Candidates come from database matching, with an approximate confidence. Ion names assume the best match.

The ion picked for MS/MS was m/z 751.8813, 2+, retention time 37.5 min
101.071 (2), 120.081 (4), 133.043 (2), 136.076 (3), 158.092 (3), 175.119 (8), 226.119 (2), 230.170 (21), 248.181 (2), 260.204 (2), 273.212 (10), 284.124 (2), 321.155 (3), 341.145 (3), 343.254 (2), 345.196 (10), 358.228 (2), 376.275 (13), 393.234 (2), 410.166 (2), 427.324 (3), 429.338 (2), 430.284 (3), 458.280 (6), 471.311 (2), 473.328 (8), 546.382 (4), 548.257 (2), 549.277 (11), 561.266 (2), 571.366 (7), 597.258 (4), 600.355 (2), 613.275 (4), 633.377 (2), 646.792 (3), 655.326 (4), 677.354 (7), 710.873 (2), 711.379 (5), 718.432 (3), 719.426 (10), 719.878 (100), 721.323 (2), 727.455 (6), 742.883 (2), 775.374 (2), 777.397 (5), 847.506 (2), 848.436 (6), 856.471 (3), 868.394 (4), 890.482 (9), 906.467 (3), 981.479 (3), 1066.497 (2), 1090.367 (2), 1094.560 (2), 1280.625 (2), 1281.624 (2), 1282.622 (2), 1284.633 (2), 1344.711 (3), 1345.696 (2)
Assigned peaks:
| m/z | ion |
|---|---|
| 101.071 | immonium Q |
| 120.081 | immonium F |
| 136.076 | immonium Y |
| 158.092 | y_1-NH3 |
| 175.119 | y_1 |
| 230.170 | whole tag |
| 321.155 | y_2-NH3 |
| 345.196 | b_1 |
| 430.284 | a_2 |
| 458.280 | b_2 |
| 549.277 | y_4-CH4SO |
| 571.366 | b_3 |
| 613.275 | y_4 |
| 718.432 | b_4 |
| 719.878 | parent-CH4SO^2 |
| 721.323 | y_6-CH4SO |
| 868.394 | y_7-CH4SO |
| 890.482 | b_6 |
| 981.479 | y_8-CH4SO |
| 1094.560 | y_9-CH4SO |
Leading candidate: (+229.16)-DILFGDM(+15.99)QYR
Assignment confidence: 0.99
Also possible: none
Explained intensity: 58% | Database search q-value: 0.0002 | Neutral mass: 1501.748 Da | Order not shown by the fragments: G5-D6, M7-Y9

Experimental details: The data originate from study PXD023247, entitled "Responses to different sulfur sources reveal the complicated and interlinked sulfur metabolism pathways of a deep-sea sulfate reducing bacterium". Source species: Oceanidesulfovibrio marinus. Recorded for this sample: run type: fraction series; strain: CS1; material: cells. Protein digestion was performed with trypsin. Fragmentation was carried out by HCD, with Q Exactive Plus as the instrument.